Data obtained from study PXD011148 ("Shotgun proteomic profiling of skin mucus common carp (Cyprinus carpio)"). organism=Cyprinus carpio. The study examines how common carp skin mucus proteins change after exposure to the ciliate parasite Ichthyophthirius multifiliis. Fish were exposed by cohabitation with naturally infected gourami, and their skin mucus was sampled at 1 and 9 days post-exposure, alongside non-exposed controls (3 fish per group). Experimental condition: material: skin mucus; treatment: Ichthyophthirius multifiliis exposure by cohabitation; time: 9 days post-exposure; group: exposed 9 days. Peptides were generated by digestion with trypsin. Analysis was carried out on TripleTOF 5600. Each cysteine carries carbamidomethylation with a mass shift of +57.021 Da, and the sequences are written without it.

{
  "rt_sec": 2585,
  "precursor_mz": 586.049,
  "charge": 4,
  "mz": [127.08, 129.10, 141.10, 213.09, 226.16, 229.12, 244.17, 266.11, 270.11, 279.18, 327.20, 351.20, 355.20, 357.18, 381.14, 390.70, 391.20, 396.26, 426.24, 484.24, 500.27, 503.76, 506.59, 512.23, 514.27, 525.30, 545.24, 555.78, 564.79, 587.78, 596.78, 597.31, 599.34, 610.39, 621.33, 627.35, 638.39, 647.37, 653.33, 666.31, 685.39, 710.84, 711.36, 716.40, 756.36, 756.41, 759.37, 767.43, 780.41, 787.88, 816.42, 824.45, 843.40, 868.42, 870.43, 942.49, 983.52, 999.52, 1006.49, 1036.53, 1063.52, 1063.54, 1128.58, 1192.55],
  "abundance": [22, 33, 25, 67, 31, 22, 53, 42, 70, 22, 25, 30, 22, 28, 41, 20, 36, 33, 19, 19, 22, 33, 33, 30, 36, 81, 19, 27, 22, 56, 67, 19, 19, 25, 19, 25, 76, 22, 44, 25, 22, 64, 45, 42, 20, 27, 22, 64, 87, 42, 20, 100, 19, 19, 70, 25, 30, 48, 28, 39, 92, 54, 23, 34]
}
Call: APKVEIEGPDIEGPEGGFKM(+15.99)PK
Conf.: confident, 99%
Elemental formula: C104H165N25O34S; Calculated monoisotopic mass: 2340.1671 Da; Backbone bonds with an ion: 13 of 21; Residues whose order the peaks leave open: A1-V4, P14-E15, G16-K19, P21-K22
Fragment assignments:
244.17	y2 +PK
391.20	y3 +M(+15.99)
780.41	y7
390.70	y7 2+
1006.49	y9 +PE
503.76	y9 2+
1063.52	y10 +G
1192.55	y11 +E
596.78	y11 2+
653.33	y12 2+ +I
710.84	y13 2+ +D
759.37	y14 2+ +P
506.59	y14 3+
787.88	y15 2+ +G
396.26	b4
525.30	b5 +E
638.39	b6 +I
767.43	b7 +E
824.45	b8 +G
1036.53	b10 +PD
129.10	y1-H2O
226.16	y2-H2O
327.20	y3-CH4SO
716.40	y7-CH4SO
999.52	y10-CH4SO
1128.58	y11-CH4SO
564.79	y11-CH4SO 2+
587.78	y11-H2O 2+
621.33	y12-CH4SO 2+
843.40	y16-H2O 2+
279.18	b3-H2O
141.10	a2
229.12	internal VE
270.11	internal GPD
512.23	internal PDIEG